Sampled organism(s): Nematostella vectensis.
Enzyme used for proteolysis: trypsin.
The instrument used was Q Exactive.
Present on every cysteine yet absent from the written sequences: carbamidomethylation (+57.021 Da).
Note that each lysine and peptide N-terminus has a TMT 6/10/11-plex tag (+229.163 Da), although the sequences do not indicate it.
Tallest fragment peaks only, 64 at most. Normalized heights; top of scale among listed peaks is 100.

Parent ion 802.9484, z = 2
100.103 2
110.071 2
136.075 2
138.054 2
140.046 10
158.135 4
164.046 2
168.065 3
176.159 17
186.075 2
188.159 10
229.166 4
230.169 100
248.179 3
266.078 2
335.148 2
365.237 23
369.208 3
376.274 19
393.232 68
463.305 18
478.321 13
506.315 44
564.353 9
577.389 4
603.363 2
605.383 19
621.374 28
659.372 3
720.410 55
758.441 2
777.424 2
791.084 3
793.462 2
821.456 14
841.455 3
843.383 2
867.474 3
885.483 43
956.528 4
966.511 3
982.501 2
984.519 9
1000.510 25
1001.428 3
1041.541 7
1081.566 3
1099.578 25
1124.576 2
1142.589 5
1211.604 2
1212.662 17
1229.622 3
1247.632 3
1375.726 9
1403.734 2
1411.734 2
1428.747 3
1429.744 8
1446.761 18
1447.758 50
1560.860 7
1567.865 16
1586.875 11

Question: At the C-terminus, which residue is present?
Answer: Residue: lysine (K).

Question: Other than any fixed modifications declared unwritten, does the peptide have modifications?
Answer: No, there is none to report.

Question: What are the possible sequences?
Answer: YIVDTYGTSK - 99%

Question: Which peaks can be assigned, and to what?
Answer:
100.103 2 ?
110.071 2 ?
136.075 2 imm. Y
138.054 2 ?
140.046 10 ?
158.135 4 ?
164.046 2 ?
168.065 3 ?
176.159 17 ?
186.075 2 ?
188.159 10 ?
229.166 4 ?
230.169 100 intact tag
248.179 3 ?
266.078 2 ?
335.148 2 ?
365.237 23 a1
369.208 3 ?
376.274 19 y1
393.232 68 b1
463.305 18 y2
478.321 13 a2
506.315 44 b2
564.353 9 y3
577.389 4 a3
603.363 2 y4-H2O
605.383 19 b3
621.374 28 y4
659.372 3 ?
720.410 55 b4
758.441 2 ?
777.424 2 ?
791.084 3 ?
793.462 2 a5
821.456 14 b5
841.455 3 ?
843.383 2 ?
867.474 3 y6-H2O
885.483 43 y6
956.528 4 a6
966.511 3 b6-H2O
982.501 2 y7-H2O
984.519 9 b6
1000.510 25 y7
1001.428 3 ?
1041.541 7 b7
1081.566 3 y8-H2O
1099.578 25 y8
1124.576 2 b8-H2O
1142.589 5 b8
1211.604 2 b9-H2O
1212.662 17 y9
1229.622 3 b9
1247.632 3 ?
1375.726 9 ?
1403.734 2 ?
1411.734 2 ?
1428.747 3 ?
1429.744 8 ?
1446.761 18 ?
1447.758 50 ?
1560.860 7 ?
1567.865 16 ?
1586.875 11 ?

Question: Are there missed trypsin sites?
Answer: It has none.

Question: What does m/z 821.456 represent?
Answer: m/z 821.456: b5, the first 5 residues (YIVDT), charge 1+.

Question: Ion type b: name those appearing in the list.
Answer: b1, b2, b3, b4, b5, b6, b7, b8 and b9.

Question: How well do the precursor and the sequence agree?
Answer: theoretical_mz=802.9504; error=-2.5 ppm.